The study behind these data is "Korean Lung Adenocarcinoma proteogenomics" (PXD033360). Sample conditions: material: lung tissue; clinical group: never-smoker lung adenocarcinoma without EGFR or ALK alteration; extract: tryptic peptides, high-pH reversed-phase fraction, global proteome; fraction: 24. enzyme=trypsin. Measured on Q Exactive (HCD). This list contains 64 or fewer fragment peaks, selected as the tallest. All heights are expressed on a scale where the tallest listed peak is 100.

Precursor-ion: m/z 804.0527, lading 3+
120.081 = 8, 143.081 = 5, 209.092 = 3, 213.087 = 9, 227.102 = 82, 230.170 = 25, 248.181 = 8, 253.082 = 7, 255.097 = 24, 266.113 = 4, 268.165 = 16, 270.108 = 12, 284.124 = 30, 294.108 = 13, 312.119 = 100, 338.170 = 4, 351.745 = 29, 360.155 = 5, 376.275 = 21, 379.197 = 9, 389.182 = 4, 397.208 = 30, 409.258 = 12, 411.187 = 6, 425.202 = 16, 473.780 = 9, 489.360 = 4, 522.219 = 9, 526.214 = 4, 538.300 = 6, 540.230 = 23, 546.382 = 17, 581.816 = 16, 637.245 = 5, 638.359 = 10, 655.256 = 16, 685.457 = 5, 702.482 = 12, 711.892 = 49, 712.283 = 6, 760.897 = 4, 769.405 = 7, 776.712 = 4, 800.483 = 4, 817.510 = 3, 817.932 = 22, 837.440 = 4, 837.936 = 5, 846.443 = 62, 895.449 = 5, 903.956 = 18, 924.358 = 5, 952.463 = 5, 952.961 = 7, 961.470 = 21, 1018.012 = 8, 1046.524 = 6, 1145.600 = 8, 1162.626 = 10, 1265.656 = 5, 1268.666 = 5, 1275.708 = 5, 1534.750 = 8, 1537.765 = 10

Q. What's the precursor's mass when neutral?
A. The calculation (m/z − 1.00728) × 3 returns 2409.136 Da.

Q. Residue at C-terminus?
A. Lysine, i.e. K.

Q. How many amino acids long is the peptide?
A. Residues: 19.

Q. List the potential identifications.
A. (ac)-M(ox)EGLDDGPDFLSEEDRGLK(tmt) (90%)

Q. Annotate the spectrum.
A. 120.081 F immonium, 213.087 int PD, 230.170 intact tag, 255.097 b2-CH4SO, 270.108 int DGP, 312.119 b3-CH4SO, 351.745 y4^2, 360.155 int PDF, 376.275 y1, 409.258 y5^2, 425.202 b4-CH4SO, 473.780 y6^2, 489.360 y2, 538.300 y7^2, 540.230 b5-CH4SO, 546.382 y3, 581.816 y8^2, 638.359 y9^2, 655.256 b6-CH4SO, 685.457 y4-NH3, 702.482 y4, 711.892 y10^2, 760.897 y11-NH3^2, 769.405 y11^2, 800.483 y5-NH3, 817.510 y5, 817.932 y12^2, 837.440 y13-H2O^2, 837.936 y13-NH3^2, 846.443 y13^2, 895.449 y14-NH3^2, 903.956 y14^2, 924.358 b16-NH3^2, 952.463 y15-H2O^2, 952.961 y15-NH3^2, 961.470 y15^2, 1018.012 y16^2, 1046.524 y17^2, 1145.600 y8-NH3, 1162.626 y8, 1275.708 y9

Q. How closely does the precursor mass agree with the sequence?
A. Theory gives m/z 804.0476; the error is then +6.4 ppm.

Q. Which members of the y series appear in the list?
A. y1, y2, y3, y4, y5, y6, y7, y8, y9, y10, y11, y12, y13, y14, y15, y16 and y17.

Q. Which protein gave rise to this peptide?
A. Sorting nexin-6 (SNX6, Q9UNH7), residues 2 to 20.

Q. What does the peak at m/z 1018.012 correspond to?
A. m/z 1018.012: y16^2, the last 16 residues (LDDGPDFLSEEDRGLK), charge 2+.